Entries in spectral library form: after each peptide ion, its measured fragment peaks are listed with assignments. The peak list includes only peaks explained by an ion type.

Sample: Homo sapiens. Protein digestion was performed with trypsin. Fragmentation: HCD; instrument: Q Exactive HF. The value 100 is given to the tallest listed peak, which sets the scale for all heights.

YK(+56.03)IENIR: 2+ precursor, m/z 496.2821
Mz: 84.0452 h: 5 label: Imm-E-H2O
Mz: 86.0972 h: 45 label: Imm-L/I
Mz: 136.0761 h: 80 label: Imm-Y
Mz: 158.0927 h: 4 label: y1-NH3+
Mz: 175.1195 h: 31 label: y1+
Mz: 288.2038 h: 5 label: y2+
Mz: 331.1675 h: 6 label: b2-NH3+
Mz: 348.1923 h: 25 label: b2+
Mz: 357.1761 h: 3 label: IEN internal
Mz: 402.2460 h: 10 label: y3+
Mz: 414.7516 h: 8 label: y6++
Mz: 531.2888 h: 31 label: y4+
Mz: 627.3494 h: 5 label: y5-NH3+
Mz: 644.3739 h: 100 label: y5+
Mz: 828.4960 h: 23 label: y6+
Chance of being right: 0.90

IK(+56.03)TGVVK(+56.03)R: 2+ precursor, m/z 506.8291
Mz: 72.0816 h: 3 label: Imm-V
Mz: 86.0972 h: 77 label: Imm-L/I
Mz: 175.1193 h: 10 label: y1+
Mz: 258.1816 h: 3 label: K(+56.03)T-CO internal
Mz: 268.1652 h: 1 label: K(+56.03)T-H2O internal
Mz: 281.1864 h: 6 label: b2-NH3+
Mz: 284.1968 h: 1 label: VK(+56.03) internal
Mz: 286.1768 h: 5 label: K(+56.03)T internal
Mz: 298.2126 h: 24 label: b2+
Mz: 342.2134 h: 3 label: y2-NH3+
Mz: 359.2404 h: 4 label: y2+
Mz: 399.2593 h: 6 label: b3+
Mz: 441.2822 h: 11 label: y3-NH3+
Mz: 450.2881 h: 9 label: y7++
Mz: 458.3086 h: 8 label: y3+
Mz: 497.8280 h: 5 label: p-H2O++
Mz: 557.3774 h: 3 label: y4+
Mz: 614.3988 h: 30 label: y5+
Mz: 697.4348 h: 3 label: y6-H2O+
Mz: 698.4235 h: 2 label: y6-NH3+
Mz: 715.4464 h: 100 label: y6+
Mz: 881.5549 h: 3 label: y7-H2O+
Mz: 899.5688 h: 12 label: y7+
Chance of being right: 0.90

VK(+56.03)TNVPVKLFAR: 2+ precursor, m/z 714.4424
Mz: 120.0812 h: 11 label: Imm-F
Mz: 175.1194 h: 24 label: y1+
Mz: 216.0978 h: 6 label: TN internal
Mz: 267.1705 h: 9 label: b2-NH3+
Mz: 284.1972 h: 43 label: b2+
Mz: 286.1770 h: 5 label: K(+56.03)T internal
Mz: 315.1685 h: 5 label: TNV internal
Mz: 385.2457 h: 13 label: b3+
Mz: 393.2251 h: 5 label: y3+
Mz: 481.2785 h: 5 label: b4-H2O+
Mz: 506.3084 h: 6 label: y4+
Mz: 572.8458 h: 9 label: y10++
Mz: 598.3586 h: 10 label: b5+
Mz: 634.4012 h: 5 label: y5+
Mz: 664.9074 h: 17 label: y11++
Mz: 705.4321 h: 6 label: p-H2O++
Mz: 705.9371 h: 6 label: p-H2O++ iso1
Mz: 813.5014 h: 4 label: y7-NH3+
Mz: 830.5266 h: 100 label: y7+
Mz: 929.5946 h: 9 label: y8+
Mz: 1043.6414 h: 22 label: y9+
Mz: 1127.6569 h: 8 label: y10-NH3+
Mz: 1144.6859 h: 67 label: y10+
Chance of being right: 0.90